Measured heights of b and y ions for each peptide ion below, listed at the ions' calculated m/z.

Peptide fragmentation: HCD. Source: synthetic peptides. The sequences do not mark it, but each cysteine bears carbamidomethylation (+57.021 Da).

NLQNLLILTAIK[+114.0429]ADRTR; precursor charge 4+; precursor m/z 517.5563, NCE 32
175.119 3 y1
216.638 2 y3(2+)
228.134 6 b2
276.167 1 y2
356.193 7 b3
382.551 2 y9(3+)
430.738 4 y6(2+)
432.268 7 y3
470.236 12 b4
487.281 12 y7(2+)
522.799 32 y8(2+)
573.323 87 y9(2+)
583.320 29 b5
629.865 100 y10(2+)
686.407 77 y11(2+)
696.404 13 b6
742.949 17 y12(2+)
799.491 6 y13(2+)
809.488 5 b7
856.513 2 y14(2+)

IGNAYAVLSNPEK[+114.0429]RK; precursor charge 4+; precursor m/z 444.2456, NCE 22
171.113 1 b2
285.156 2 b3
356.193 10 b4
362.540 6 y8(3+)
386.227 5 y5(2+)
395.563 8 y9(3+)
419.242 1 y10(3+)
443.249 5 y6(2+)
486.765 45 y7(2+)
519.256 10 b5
543.307 100 y8(2+)
590.293 18 b6
592.841 44 y9(2+)
628.359 30 y10(2+)
689.362 4 b7
709.891 2 y11(2+)
771.447 2 y5

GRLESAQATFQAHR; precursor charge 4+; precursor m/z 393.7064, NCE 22
175.119 14 y1
214.130 4 b2
228.632 2 b4(2+)
253.801 2 y6(3+)
256.140 2 y4(2+)
272.148 6 b5(2+)
277.480 2 y7(3+)
307.666 19 b6(2+)
312.178 12 y2
320.167 6 y8(3+)
327.214 6 b3
329.675 27 y5(2+)
343.846 1 y9(3+)
371.696 10 b7(2+)
380.198 44 y6(2+)
383.215 27 y3
407.214 9 b8(2+)
415.717 100 y7(2+)
456.257 30 b4
479.746 33 y8(2+)
511.274 28 y4
515.265 6 y9(2+)
543.289 49 b5
558.781 2 y10(2+)
614.326 52 b6
658.342 23 y5
742.384 10 b7
759.390 11 y6
830.427 5 y7

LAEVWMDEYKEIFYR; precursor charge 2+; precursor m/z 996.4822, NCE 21
175.119 23 y1
314.171 41 b3
338.182 21 y2
413.239 55 b4
485.251 55 y3
598.335 22 y4
599.319 55 b5
727.377 47 y5
730.359 22 b6
790.366 98 y11(2+)
839.900 100 y12(2+)
845.386 46 b7
855.472 36 y6
904.422 70 y13(2+)
939.940 19 y14(2+)
974.429 71 b8
1018.536 46 y7
1137.492 19 b9
1147.578 40 y8
1262.605 49 y9
1393.646 63 y10
1394.630 41 b11
1579.725 44 y11

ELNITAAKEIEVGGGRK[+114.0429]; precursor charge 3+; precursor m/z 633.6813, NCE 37
243.134 16 b2
261.156 11 y1
266.154 5 y4(2+)
357.177 20 b3
474.278 7 y3
531.300 22 y4
571.309 14 b5
588.321 100 y5
593.831 6 y10(2+)
629.349 7 y11(2+)
642.346 10 b6
687.390 61 y6
715.392 13 y13(2+)
816.432 58 y7
929.516 38 y8
970.520 10 b9
1058.559 45 y9
1186.654 12 y10
1257.691 8 y11
1328.728 7 y12